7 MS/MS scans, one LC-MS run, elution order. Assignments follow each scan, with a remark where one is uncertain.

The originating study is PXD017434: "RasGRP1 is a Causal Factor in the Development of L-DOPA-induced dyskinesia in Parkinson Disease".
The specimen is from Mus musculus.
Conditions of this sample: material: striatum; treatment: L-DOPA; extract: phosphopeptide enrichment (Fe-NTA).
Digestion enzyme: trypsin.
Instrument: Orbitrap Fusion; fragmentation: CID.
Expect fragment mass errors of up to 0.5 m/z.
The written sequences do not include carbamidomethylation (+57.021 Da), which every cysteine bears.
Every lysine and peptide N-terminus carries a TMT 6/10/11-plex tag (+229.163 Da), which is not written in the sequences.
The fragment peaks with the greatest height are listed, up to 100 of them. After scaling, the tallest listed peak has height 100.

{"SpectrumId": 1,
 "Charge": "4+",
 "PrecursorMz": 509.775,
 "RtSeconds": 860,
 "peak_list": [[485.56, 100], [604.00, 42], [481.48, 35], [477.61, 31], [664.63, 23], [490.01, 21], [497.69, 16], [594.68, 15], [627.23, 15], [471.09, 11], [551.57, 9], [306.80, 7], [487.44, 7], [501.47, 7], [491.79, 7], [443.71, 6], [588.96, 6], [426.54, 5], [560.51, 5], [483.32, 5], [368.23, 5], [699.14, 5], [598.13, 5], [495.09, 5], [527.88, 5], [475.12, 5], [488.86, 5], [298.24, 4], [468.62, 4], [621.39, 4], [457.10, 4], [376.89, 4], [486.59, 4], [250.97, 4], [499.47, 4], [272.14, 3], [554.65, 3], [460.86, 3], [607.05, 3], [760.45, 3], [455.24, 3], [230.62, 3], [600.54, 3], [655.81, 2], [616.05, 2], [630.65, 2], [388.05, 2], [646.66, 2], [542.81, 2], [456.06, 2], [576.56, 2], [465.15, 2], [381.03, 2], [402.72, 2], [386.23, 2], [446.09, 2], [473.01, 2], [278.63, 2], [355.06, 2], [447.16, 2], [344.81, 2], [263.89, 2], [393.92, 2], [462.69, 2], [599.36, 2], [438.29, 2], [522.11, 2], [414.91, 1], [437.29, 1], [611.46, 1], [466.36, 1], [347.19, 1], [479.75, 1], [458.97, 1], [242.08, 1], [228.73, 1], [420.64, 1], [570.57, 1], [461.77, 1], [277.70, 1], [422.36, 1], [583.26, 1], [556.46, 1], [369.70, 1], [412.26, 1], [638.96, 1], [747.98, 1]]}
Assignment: RRS[Phospho]PEQGRPSAEK (0.98)
Modified residues: phosphorylation on S3 | Backbone bonds with an ion: 3 of 12 | Observed mass: 2035.071 Da | Order not shown by the fragments: R1-S3, P4-E5, Q6-R8, P9-K13
Peak assignments: [(483.32, "b6-H3PO4(2+)"), (485.56, "precursor-H3PO4(4+)"), (551.57, "y8(2+)"), (664.63, "y10(2+)"), (760.45, "y5")]

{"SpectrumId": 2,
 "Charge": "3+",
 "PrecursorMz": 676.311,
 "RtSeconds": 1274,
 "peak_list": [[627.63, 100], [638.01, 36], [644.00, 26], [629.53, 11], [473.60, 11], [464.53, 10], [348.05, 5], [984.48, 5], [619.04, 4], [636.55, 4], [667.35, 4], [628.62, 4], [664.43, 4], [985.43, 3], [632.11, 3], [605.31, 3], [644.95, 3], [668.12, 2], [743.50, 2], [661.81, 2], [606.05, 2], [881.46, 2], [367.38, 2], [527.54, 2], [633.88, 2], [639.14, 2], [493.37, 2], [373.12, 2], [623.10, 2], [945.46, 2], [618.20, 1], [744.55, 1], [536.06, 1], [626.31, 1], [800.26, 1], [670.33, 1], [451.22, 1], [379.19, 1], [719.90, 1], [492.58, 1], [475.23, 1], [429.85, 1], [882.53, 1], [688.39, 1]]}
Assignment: HPSHS[Phospho]TSPSGPGDEVAR (0.55) or HPSHSTS[Phospho]PSGPGDEVAR (0.20) or HPS[Phospho]HSTSPSGPGDEVAR (0.15) or HPSHST[Phospho]SPSGPGDEVAR (0.10)
Too few site-determining ions to place the modification firmly.
Observed mass: 2025.911 Da
Peak assignments, taking the likeliest candidate: [(464.53, "b2"), (473.60, "b7-H3PO4(2+)"), (605.31, "b9-H2O(2+)"), (629.53, "y6-NH3"), (644.00, "precursor-H3PO4(3+)"), (743.50, "y7"), (744.55, "y7 iso1"), (984.48, "y10"), (985.43, "y10 iso1")]

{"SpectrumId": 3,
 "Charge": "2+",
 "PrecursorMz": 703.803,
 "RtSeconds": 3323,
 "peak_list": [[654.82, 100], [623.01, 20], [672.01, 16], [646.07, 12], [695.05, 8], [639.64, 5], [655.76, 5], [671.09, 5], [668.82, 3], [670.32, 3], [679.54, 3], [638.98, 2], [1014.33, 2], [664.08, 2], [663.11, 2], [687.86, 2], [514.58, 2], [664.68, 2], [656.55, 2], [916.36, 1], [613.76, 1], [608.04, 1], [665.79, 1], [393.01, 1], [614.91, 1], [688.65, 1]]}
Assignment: GLNS[Phospho]SMDM[Oxidation]AR (0.45) or GLNSS[Phospho]MDM[Oxidation]AR (0.45)
Too few site-determining ions to place the modification firmly.
Observed mass: 1405.591 Da
Peak assignments, taking the likeliest candidate: [(654.82, "precursor-H3PO4(2+)"), (664.08, "b4-NH3"), (670.32, "b5-H3PO4"), (916.36, "b7-H3PO4"), (1014.33, "b7")]

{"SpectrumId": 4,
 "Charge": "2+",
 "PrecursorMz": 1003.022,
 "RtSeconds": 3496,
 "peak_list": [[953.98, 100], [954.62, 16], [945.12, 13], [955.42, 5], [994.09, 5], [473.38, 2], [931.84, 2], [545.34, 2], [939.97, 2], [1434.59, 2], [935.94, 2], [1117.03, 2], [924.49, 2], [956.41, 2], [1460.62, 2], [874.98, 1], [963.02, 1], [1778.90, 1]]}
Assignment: TLTSGSRES[Phospho]NISSK (0.15) or TLTSGSRESNIS[Phospho]SK (0.10) or TLTS[Phospho]GSRESNISSK (0.10) or TLTSGSRESNISS[Phospho]K (0.10) or other (0.55)
Too few site-determining ions to place the modification firmly.
Observed mass: 2004.029 Da
Peak assignments, taking the likeliest candidate: [(545.34, "b3"), (953.98, "precursor-H3PO4(2+)"), (994.09, "precursor-H2O(2+)")]

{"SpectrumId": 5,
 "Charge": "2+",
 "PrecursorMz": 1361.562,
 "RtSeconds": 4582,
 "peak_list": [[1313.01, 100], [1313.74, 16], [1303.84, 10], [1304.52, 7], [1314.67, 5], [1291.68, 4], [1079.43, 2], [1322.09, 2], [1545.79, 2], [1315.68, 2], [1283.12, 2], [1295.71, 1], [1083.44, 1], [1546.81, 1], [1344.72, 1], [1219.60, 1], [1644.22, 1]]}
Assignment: RAS[Phospho]VCAEAYNPDEEEDDAESR (0.60) or other (0.40)
Observed mass: 2721.109 Da
Peak assignments: [(1079.43, "y9"), (1219.60, "b9-H3PO4"), (1291.68, "y11"), (1313.01, "precursor-H3PO4(2+)"), (1545.79, "b12-H3PO4"), (1546.81, "b12-H3PO4 iso1")]

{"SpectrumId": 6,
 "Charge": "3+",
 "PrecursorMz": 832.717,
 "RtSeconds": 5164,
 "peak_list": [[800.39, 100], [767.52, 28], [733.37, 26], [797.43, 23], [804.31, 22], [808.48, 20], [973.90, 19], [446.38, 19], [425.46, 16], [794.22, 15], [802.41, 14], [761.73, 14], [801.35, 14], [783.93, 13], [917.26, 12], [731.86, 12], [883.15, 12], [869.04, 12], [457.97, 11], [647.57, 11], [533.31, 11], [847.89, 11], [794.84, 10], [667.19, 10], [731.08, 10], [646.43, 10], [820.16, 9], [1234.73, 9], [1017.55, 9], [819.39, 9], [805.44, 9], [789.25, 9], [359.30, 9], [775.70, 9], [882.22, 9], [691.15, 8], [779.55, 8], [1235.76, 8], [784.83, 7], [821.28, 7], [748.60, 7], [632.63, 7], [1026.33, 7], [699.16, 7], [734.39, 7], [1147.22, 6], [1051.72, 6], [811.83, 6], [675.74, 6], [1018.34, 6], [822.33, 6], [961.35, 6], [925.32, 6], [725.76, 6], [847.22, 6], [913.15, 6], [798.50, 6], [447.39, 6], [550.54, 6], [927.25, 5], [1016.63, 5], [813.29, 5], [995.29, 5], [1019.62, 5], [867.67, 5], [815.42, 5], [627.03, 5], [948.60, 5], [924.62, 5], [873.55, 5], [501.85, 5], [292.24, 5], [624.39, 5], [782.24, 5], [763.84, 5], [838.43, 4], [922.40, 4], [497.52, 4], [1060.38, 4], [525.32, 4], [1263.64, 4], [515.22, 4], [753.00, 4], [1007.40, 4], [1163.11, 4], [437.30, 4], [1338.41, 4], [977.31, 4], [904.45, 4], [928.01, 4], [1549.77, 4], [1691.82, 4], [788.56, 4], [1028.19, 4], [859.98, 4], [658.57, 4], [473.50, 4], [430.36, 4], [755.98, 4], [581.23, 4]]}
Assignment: RQS[Phospho]SVTS[Phospho]QSQDVASLSSPSR (0.25) or RQS[Phospho]S[Phospho]VTSQSQDVASLSSPSR (0.25) or RQS[Phospho]SVTSQS[Phospho]QDVASLSSPSR (0.20) or RQS[Phospho]SVT[Phospho]SQSQDVASLSSPSR (0.10) or other (0.20)
Too few site-determining ions to place the modification firmly.
Observed mass: 2495.129 Da
Peak assignments, taking the likeliest candidate: [(292.24, "b3-H3PO4(2+)"), (359.30, "y3"), (446.38, "y4"), (447.39, "y4 iso1"), (515.22, "y5-H2O"), (533.31, "y5"), (627.03, "b9-H3PO4(2+)"), (646.43, "y6"), (691.15, "b10-H3PO4(2+)"), (731.08, "b10-H2O(2+)"), (733.37, "y7"), (734.39, "y7 iso1"), (748.60, "b11-H3PO4(2+)"), (797.43, "b11(2+)"), (800.39, "precursor-H3PO4(3+)"), (804.31, "y8"), (805.44, "y8 iso1"), (815.42, "y15(2+)"), (882.22, "b13(2+)"), (973.90, "b15-NH3(2+) or b15-H2O(2+)"), (977.31, "b16-H3PO4(2+)"), (1263.64, "b8")]

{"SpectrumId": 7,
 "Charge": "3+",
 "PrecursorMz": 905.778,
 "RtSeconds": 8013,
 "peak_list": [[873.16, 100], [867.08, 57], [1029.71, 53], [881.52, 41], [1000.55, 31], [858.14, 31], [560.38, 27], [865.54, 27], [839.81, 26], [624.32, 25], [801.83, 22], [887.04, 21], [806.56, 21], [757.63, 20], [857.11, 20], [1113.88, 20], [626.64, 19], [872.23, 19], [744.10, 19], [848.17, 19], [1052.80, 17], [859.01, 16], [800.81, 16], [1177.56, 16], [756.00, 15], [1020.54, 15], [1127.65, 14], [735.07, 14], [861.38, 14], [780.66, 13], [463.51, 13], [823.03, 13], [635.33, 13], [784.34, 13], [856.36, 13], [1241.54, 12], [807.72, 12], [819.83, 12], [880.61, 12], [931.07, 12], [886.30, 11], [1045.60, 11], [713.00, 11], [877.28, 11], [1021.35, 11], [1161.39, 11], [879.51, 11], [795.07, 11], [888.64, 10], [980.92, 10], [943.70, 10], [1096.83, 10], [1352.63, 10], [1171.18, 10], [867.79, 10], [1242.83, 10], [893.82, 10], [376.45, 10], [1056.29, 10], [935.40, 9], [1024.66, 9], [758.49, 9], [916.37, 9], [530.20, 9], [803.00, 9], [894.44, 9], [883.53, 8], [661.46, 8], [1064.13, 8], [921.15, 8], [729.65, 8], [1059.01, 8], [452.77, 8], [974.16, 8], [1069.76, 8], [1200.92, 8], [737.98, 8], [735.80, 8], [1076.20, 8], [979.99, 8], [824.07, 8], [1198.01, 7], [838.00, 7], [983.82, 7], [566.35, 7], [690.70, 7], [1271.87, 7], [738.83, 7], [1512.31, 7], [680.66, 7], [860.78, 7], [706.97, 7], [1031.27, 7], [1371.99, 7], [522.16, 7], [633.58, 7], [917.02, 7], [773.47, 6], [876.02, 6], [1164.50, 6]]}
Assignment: SSSS[Phospho]PQHLNVQQLQDMYSK (0.75) or SS[Phospho]SSPQHLNVQQLQDMYSK (0.10) or SSS[Phospho]SPQHLNVQQLQDMYSK (0.10)
Too few site-determining ions to place the modification firmly.
Observed mass: 2714.312 Da
Peak assignments, taking the likeliest candidate: [(376.45, "y1"), (463.51, "y2"), (560.38, "b4-H3PO4"), (626.64, "y3"), (735.07, "y10(2+)"), (737.98, "b11(2+)"), (757.63, "y4"), (758.49, "y4 iso1"), (800.81, "y18(3+)"), (858.14, "b13(2+)"), (865.54, "b6-H2O"), (873.16, "precursor-H3PO4(3+)"), (883.53, "b6"), (917.02, "y13(2+)"), (931.07, "b15-H3PO4(2+)"), (1000.55, "y6"), (1020.54, "b7"), (1021.35, "b7 iso1"), (1029.71, "y15(2+)"), (1045.60, "b16(2+)"), (1113.88, "y7")]